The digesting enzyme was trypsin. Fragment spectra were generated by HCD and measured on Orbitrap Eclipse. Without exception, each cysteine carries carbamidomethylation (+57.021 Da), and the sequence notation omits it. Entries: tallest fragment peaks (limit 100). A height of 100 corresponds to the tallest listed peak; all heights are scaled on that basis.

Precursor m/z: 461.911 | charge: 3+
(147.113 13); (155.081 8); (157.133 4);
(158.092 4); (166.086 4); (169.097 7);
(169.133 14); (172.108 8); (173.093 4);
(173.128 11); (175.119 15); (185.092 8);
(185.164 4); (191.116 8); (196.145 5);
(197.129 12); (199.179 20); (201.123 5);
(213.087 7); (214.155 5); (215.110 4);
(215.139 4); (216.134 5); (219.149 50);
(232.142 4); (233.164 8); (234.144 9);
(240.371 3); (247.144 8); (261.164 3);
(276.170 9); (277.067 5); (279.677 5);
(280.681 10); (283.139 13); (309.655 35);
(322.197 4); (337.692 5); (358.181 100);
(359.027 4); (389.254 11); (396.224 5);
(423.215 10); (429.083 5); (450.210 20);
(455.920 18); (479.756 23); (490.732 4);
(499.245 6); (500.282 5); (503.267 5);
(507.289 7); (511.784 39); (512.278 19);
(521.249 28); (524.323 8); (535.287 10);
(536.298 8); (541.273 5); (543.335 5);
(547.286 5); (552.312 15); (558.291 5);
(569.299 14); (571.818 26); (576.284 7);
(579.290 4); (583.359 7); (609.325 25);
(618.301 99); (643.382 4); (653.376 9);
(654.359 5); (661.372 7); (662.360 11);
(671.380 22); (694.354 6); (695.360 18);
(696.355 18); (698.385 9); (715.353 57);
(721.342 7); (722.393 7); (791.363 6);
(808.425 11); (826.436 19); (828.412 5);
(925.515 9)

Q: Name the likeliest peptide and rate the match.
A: FVDPVQDHVLSK
Match confidence: firm, 99%

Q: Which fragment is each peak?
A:
ion	m/z
y1	147.11
y4-17(2+)	215.14
y2-18	216.13
a2	219.15
y2	234.14
b2	247.14
y9-17(2+)	503.27
y9(2+)	511.78
b5	558.29
y10(2+)	569.30
y5	583.36
y6	698.39
y7-18	808.43
y7	826.44
y8	925.52

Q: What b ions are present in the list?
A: b2 and b5.

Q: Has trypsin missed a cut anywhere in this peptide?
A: Zero.

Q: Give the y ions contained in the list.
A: y1, y2, y5, y6, y7, y8, y9 and y10.

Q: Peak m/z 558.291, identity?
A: m/z 558.291: b5, the first 5 residues (FVDPV), charge 1+.